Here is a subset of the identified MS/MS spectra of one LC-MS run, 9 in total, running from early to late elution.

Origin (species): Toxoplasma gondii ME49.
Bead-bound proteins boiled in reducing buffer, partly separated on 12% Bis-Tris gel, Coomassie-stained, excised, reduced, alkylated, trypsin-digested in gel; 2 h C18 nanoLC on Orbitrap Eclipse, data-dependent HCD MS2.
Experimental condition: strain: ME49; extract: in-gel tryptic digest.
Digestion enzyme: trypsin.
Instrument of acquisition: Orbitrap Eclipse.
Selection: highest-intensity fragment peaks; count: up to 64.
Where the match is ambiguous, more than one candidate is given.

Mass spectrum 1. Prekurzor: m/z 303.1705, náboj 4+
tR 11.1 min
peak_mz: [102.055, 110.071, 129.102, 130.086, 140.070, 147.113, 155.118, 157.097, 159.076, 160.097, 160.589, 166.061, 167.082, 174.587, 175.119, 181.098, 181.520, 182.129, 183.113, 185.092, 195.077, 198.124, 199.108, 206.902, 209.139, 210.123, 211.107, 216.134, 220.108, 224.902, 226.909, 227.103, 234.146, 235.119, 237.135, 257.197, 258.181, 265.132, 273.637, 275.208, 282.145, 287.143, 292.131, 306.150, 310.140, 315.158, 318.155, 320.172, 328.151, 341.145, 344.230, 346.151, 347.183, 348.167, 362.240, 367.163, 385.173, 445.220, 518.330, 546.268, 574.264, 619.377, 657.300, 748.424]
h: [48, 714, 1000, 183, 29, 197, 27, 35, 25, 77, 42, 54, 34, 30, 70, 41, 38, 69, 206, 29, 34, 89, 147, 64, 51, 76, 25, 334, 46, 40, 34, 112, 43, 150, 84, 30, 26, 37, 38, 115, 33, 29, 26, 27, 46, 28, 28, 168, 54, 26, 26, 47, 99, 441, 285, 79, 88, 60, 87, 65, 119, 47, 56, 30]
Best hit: QVHPETGVSKK, probability 99%
Mass error: +1.3 ppm
Explained intensity: 59%
Protein match: Histone H2B (TGME49_209910, A0A125YMF5)
Taxon: Toxoplasma gondii
Explained peaks: 102.055: Imm-E, 110.071: Imm-H, 129.102: y1-H2O, 130.086: y1-NH3, 147.113: y1, 174.587: b3-NH3^2+, 210.123: b2-H2O, 211.107: b2-NH3, 257.197: y2-H2O, 258.181: y2-NH3, 275.208: y2, 287.143: b5-H2O^2+, 310.140: internal-PET-H2O, 328.151: internal-PET, 344.230: y3-H2O, 347.183: b3-H2O, 348.167: b3-NH3, 362.240: y3, 385.173: internal-PETG, 445.220: b4-NH3, 518.330: y5, 574.264: b5-NH3, 619.377: y6, 748.424: y7

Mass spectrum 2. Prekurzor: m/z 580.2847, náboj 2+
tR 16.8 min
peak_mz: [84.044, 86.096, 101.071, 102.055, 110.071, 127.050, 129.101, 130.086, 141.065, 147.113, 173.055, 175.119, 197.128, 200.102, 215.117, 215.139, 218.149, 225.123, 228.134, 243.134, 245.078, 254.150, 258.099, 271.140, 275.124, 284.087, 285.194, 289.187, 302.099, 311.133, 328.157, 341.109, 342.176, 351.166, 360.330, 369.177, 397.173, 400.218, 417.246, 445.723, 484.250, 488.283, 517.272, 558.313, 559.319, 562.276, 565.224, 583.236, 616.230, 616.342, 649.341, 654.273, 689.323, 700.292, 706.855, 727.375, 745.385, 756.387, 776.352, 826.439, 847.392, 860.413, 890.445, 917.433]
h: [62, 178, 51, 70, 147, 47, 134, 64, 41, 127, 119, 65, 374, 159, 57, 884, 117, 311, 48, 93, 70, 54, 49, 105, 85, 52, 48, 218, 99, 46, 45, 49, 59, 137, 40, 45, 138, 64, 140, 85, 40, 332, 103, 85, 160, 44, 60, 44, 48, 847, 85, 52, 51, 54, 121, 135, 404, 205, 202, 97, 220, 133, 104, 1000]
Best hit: ELGDEGAAQAAK, probability 99%
Mass error: +2.7 ppm
Explained intensity: 67%
Protein match: DnaK family protein (TGME49_226830, S8F106)
Taxon: Toxoplasma gondii
Explained peaks: 84.044: Imm-E-H2O, 86.096: Imm-L/I, 101.071: Imm-Q, 102.055: a1, 129.101: y1-H2O, 130.086: y1-NH3, 147.113: y1, 173.055: internal-GD, 215.139: a2, 218.149: y2, 225.123: b2-H2O, 243.134: b2, 245.078: internal-DE, 271.140: internal-AAQ, 284.087: internal-GDE-H2O, 289.187: y3, 302.099: internal-GDE, 342.176: internal-AAQA, 397.173: b4-H2O, 400.218: y4-NH3, 417.246: y4, 488.283: y5, 559.319: y6, 583.236: b6-H2O, 616.342: y7, 654.273: b7-H2O, 727.375: y8-H2O, 745.385: y8, 860.413: y9, 917.433: y10
Looks chimeric with: AAGLASGDSPASR [z=2] - 175.119: y1, 200.102: b3, 517.272: y5, 689.323: y7, 776.352: y8, 847.392: y9

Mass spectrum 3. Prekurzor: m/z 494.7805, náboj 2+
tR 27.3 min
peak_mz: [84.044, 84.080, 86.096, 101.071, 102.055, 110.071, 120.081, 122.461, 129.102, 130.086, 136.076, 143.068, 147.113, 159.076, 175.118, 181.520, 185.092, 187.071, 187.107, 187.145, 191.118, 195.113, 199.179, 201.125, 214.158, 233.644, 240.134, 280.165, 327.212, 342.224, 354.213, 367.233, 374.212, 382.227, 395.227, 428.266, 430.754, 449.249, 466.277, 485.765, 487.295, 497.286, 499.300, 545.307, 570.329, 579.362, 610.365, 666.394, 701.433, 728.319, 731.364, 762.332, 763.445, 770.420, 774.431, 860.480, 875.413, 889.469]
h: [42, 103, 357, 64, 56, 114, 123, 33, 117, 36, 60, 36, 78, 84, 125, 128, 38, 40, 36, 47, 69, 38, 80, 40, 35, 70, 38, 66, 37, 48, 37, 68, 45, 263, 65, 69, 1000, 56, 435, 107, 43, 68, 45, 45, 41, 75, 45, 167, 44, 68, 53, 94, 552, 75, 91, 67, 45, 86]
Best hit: GAPPSLPPPR, probability 99%
Mass error: -3.8 ppm
Explained intensity: 54%
Protein match: Leucine rich repeat protein (TGME49_313370, A0A125YQX7)
Taxon: Toxoplasma gondii
Explained peaks: 86.096: Imm-L/I, 101.071: a2, 175.118: y1, 185.092: internal-PS, 195.113: internal-PP, 201.125: internal-SL, 382.227: y7^2+, 395.227: internal-PPSL, 430.754: y8^2+, 449.249: y4-NH3, 466.277: y4, 579.362: y5, 666.394: y6, 763.445: y7

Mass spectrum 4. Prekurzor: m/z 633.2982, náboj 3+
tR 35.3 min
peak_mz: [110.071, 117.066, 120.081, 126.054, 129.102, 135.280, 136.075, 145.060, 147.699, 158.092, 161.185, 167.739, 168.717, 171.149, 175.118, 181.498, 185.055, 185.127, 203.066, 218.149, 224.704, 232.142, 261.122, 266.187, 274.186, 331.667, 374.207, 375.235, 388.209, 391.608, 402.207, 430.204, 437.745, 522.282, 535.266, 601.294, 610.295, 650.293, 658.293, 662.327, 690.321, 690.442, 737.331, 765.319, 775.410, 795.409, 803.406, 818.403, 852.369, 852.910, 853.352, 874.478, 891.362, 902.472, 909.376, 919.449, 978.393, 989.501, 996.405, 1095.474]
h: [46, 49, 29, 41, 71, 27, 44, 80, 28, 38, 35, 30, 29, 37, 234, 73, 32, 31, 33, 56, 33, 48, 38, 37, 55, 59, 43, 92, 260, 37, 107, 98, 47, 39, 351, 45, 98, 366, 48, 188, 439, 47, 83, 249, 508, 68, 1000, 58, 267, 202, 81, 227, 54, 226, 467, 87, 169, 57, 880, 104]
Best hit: SGERPYLVSGSDDC(cam)TVR, probability 99%
Mass error: +4.8 ppm
Explained intensity: 74%
Protein match: Beta'-coat protein (TGME49_235020, S8GEA9)
Taxon: Toxoplasma gondii
Explained peaks: 117.066: a2, 136.075: Imm-Y, 145.060: b2, 158.092: y1-NH3, 175.118: y1, 185.055: internal-SD-H2O, 203.066: internal-SD, 261.122: internal-PY, 274.186: y2, 374.207: internal-PYL, 375.235: y3, 402.207: b7^2+, 430.204: b4, 535.266: y4, 650.293: y5, 662.327: a6, 690.321: b6, 765.319: y6, 775.410: a7, 803.406: b7, 874.478: a8, 891.362: y8-H2O, 902.472: b8, 909.376: y8, 978.393: y9-H2O, 989.501: b9, 996.405: y9, 1095.474: y10

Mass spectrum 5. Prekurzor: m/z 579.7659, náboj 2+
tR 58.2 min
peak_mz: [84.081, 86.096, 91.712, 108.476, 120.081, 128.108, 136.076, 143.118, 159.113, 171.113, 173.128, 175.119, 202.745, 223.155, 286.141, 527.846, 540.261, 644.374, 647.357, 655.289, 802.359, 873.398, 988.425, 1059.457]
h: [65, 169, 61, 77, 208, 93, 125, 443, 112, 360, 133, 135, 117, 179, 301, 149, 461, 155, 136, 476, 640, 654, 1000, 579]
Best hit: VADAFDAMYR, probability 99%
Mass error: -0.3 ppm
Explained intensity: 79%
Protein match: ATP synthase F1, delta subunit protein (TGME49_284540, A0A125YKG0)
Taxon: Toxoplasma gondii
Explained peaks: 120.081: Imm-F, 136.076: Imm-Y, 143.118: a2, 171.113: b2, 175.119: y1, 286.141: b3, 540.261: y4, 655.289: y5, 802.359: y6, 873.398: y7, 988.425: y8, 1059.457: y9

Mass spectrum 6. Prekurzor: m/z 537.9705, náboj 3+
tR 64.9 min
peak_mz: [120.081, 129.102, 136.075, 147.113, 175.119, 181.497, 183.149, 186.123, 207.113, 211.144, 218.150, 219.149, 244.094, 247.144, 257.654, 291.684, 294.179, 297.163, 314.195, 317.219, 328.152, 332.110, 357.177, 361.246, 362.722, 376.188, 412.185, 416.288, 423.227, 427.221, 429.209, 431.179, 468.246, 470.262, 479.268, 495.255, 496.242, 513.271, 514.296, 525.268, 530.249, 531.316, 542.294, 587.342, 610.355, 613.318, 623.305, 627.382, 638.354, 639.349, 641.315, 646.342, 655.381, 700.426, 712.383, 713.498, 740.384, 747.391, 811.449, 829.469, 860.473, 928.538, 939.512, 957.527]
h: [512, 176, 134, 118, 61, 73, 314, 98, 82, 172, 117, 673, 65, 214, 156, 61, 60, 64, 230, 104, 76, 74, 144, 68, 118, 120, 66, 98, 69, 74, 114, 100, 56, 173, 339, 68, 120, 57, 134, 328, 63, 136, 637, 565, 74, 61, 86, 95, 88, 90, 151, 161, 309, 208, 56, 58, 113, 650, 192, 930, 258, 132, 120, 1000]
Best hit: GKENLIPLTDDVVAK, probability 99%
Mass error: +1.1 ppm
Explained intensity: 53%
Protein match: Long-chain fatty acid CoA ligase, putative (TGME49_243800, S8FA45)
Taxon: Toxoplasma gondii
Explained peaks: 129.102: y1-H2O, 147.113: y1, 183.149: internal-IP-CO, 186.123: b2, 211.144: internal-IP, 218.150: y2, 244.094: internal-EN, 317.219: y3, 332.110: internal-TDD, 357.177: internal-ENL, 412.185: b4-NH3, 416.288: y4, 427.221: internal-PLTD, 429.209: b4, 431.179: internal-TDDV, 470.262: y9-H2O^2+, 479.268: y9^2+, 514.296: a5, 525.268: b5-NH3, 531.316: y5, 542.294: b5, 627.382: a6, 638.354: b6-NH3, 641.315: internal-PLTDDV, 646.342: y6, 655.381: b6, 747.391: y7, 860.473: y8, 939.512: y9-H2O, 957.527: y9

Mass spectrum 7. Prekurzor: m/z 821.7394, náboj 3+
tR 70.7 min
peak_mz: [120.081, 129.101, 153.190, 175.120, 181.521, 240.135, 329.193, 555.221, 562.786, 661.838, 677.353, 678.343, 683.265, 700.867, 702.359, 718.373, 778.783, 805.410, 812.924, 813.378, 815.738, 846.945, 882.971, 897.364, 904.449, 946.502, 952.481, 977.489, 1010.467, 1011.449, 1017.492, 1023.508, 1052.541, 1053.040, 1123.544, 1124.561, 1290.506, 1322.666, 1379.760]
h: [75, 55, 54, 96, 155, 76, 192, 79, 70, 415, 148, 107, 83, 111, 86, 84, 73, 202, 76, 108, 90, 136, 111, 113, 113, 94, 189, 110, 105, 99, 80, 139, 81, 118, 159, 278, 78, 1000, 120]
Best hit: QSSGPDGAAGSLLPTTAFQGGPHPGR, probability 90%
Mass error: +1.0 ppm
Explained intensity: 71%
Protein match: Uncharacterized protein (TGME49_313270, S8G2W7)
Taxon: Toxoplasma gondii
Explained peaks: 120.081: Imm-F, 175.120: y1, 329.193: y3, 562.786: y11^2+, 661.838: y13^2+, 677.353: y7, 683.265: b8-NH3, 718.373: y14^2+, 805.410: y8, 815.738: precursor-H2O^3+, 846.945: y17^2+, 897.364: b11-H2O, 946.502: y20^2+, 952.481: y9, 1010.467: b12-H2O, 1011.449: b12-NH3, 1023.508: y10, 1052.541: y22^2+, 1053.040: y22^2+ 13C, 1123.544: b13-H2O, 1124.561: y11, 1322.666: y13

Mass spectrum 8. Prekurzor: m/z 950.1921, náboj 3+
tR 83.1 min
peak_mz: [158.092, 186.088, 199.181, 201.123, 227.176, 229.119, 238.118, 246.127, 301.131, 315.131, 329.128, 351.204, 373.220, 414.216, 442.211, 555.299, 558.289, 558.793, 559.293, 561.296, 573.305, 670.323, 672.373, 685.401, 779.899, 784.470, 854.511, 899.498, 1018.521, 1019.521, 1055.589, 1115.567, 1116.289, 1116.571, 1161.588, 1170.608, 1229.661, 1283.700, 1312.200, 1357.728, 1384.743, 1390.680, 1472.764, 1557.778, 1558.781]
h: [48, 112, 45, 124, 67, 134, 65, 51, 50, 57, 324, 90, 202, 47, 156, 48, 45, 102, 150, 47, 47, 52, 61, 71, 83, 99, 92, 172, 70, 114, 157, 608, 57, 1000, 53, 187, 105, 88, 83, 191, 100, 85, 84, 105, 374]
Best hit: LLTQELRPQQGTVTLDGVDVQAIPTR, probability 90%
Mass error: +3.2 ppm
Explained intensity: 24%
Protein match: ABC transporter transmembrane region domain-containing protein (TGME49_209190, A0A125YYJ9)
Taxon: Toxoplasma gondii
Explained peaks: 158.092: y1-NH3, 199.181: a2, 227.176: b2, 373.220: y3, 685.401: y6, 784.470: y7, 854.511: b7, 899.498: y8, 1055.589: y10, 1170.608: y11, 1229.661: b23-H2O^2+, 1283.700: y12, 1384.743: y13

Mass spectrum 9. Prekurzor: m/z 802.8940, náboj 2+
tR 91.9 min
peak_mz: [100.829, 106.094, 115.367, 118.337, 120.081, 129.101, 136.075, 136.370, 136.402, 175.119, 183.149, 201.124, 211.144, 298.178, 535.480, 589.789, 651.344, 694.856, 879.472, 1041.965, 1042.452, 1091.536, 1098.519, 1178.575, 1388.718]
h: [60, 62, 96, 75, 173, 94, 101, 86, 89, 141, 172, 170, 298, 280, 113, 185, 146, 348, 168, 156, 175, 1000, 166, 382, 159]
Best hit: SEPLSPDEVTDLFR, probability 90%
Mass error: +0.3 ppm
Explained intensity: 74%
Protein match: Signal recognition particle subunit SRP72 (TGME49_275802, S8GJ89)
Taxon: Toxoplasma gondii
Explained peaks: 120.081: Imm-F, 175.119: y1, 183.149: internal-PL-CO, 201.124: internal-LS, 211.144: internal-PL, 298.178: internal-PLS, 589.789: y10^2+, 651.344: y5, 694.856: y12^2+, 879.472: y7, 1091.536: y9, 1178.575: y10, 1388.718: y12